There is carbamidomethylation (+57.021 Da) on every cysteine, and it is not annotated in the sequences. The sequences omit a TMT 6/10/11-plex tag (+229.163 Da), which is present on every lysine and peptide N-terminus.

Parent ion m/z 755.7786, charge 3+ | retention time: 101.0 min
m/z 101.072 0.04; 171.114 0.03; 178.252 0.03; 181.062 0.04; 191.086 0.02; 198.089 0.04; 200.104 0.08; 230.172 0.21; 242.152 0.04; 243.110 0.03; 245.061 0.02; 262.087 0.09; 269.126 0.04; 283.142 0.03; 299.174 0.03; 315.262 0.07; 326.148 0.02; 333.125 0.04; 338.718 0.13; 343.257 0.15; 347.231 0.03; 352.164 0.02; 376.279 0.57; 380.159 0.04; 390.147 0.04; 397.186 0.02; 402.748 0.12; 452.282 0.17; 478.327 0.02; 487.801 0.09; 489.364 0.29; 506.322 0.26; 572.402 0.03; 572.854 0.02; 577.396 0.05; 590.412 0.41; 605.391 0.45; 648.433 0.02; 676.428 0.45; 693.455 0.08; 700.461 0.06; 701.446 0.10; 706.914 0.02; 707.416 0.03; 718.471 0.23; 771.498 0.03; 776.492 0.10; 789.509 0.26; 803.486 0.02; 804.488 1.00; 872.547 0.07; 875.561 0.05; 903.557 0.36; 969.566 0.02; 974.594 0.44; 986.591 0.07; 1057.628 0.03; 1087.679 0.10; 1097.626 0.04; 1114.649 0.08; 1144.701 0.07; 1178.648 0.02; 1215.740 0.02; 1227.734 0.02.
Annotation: 376.279 y1; 489.364 y2; 590.412 y3; 718.471 y4; 789.509 y5; 1178.648 y9; 343.257 b1; 506.322 b2; 605.391 b3; 676.428 b4; 804.488 b5; 903.557 b6; 974.594 b7; 1087.679 b8; 1144.701 b9; 1215.740 b10; 572.402 y3-H2O; 700.461 y4-H2O; 701.446 y4-NH3; 771.498 y5-H2O; 872.547 y6-CH4SO; 986.591 y7-CH4SO; 1057.628 y8-CH4SO; 1114.649 y9-CH4SO; 1227.734 y10-CH4SO; 315.262 a1; 478.327 a2; 577.396 a3; 648.433 a4; 776.492 a5; 875.561 a6; 171.114 int(VA); 200.104 int(AQ); 242.152 int(ALG); 243.110 int(GAN); 262.087 int(NM[Oxidation]); 299.174 int(VAQ); 333.125 int(ANM[Oxidation]); 390.147 int(GANM[Oxidation]); 101.072 immonium Q; 230.172 whole tag
Top candidate: IYVAQVALGANM[Oxidation]AQTIK, almost certain, 99%
Modified residues: oxidation on M12; Chemical formula: C96[13C]8H175N23[15N]2O28S; Theoretical neutral mass: 2264.2968 Da; Precursor error: +7.6 ppm; Matched intensity: 86%; Bond coverage: 15 of 16; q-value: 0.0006; Protein match: Pyruvate:ferredoxin oxidoreductase (Dhaf_0054, B8FY18); Residues: 1039-1055; Neutral mass: 2264.314 Da; Peptide ends: one end was not made by the enzyme; Order not fixed by the main ion series: N11-M12

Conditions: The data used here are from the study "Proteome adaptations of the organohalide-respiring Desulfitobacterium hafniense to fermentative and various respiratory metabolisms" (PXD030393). The sample under study is from Desulfitobacterium hafniense DCB-2. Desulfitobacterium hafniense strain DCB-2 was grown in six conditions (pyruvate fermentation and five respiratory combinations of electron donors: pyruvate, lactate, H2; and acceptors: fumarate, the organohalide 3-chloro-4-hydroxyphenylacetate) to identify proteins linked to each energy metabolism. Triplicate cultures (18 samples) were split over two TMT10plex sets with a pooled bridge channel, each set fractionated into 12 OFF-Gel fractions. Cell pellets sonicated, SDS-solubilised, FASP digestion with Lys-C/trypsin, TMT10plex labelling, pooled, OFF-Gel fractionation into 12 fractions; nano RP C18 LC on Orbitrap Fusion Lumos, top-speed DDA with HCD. Sample conditions: strain: DCB-2; material: cells; extract: OFF-Gel peptide fraction; fraction: 12. The digest was prepared with trypsin. The spectra come from Orbitrap Fusion Lumos, and fragmentation was by HCD.